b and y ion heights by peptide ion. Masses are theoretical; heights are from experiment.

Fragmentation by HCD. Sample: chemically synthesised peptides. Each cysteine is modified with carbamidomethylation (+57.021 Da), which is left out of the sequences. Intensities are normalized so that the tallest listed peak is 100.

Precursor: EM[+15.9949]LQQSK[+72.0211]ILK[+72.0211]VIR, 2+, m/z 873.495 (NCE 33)
175.119 39 y1
277.085 40 b2
288.203 19 y2
387.271 38 y3
390.169 12 b3
518.228 5 b4
587.388 36 y4
646.286 4 b5
700.472 50 y5
813.556 49 y6
933.435 2 b7
1013.672 36 y7
1046.519 2 b8
1100.704 100 y8
1228.762 100 y9
1356.821 48 y10
1469.905 22 y11

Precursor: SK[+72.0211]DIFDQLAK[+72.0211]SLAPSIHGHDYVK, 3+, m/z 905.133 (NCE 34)
147.113 41 y1
288.155 67 b2
403.182 100 b3
428.209 11 y7++
576.793 11 y10++
612.312 10 y11++
718.352 25 y6
812.428 9 y14++
855.411 36 y7
1152.580 87 y10
1223.617 39 y11
1336.701 19 y12
1423.733 27 y13
1623.849 16 y14

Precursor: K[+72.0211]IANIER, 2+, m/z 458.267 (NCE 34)
175.119 100 y1
304.162 11 y2
314.207 8 b2
358.208 7 y6++
417.246 11 y3
531.289 36 y4
602.326 60 y5
715.410 65 y6

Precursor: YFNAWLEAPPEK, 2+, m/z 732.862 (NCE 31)
147.113 50 y1
311.139 6 b2
425.182 23 b3
470.261 100 y4
496.219 8 b4
541.298 23 y5
670.341 17 y6
783.425 21 y7
795.382 3 b6
969.504 20 y8
1040.541 18 y9
1154.584 13 y10

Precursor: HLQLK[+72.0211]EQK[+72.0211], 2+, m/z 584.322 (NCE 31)
110.071 100 imm. H
219.134 2 y1
251.150 67 b2
338.679 1 y4++
346.708 2 b5++
379.209 8 b3
395.221 1 y5++
411.229 1 b6++
459.251 2 y6++
476.235 9 y3
492.293 5 b4
515.793 1 y7++
676.351 13 y4
692.409 12 b5
789.435 13 y5
821.452 3 b6
917.494 26 y6
1030.578 17 y7

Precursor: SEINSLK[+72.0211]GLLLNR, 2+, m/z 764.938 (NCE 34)
175.119 21 y1
217.082 56 b2
289.162 16 y2
330.166 9 b3
402.246 21 y3
443.279 2 y7++
444.209 3 b4
451.235 1 b8++
499.821 1 y8++
515.330 28 y4
531.241 8 b5
543.338 1 y9++
628.414 9 y5
644.325 2 b6
685.436 100 y6
885.552 85 y7
998.636 34 y8
1085.668 52 y9
1199.711 61 y10
1312.795 12 y11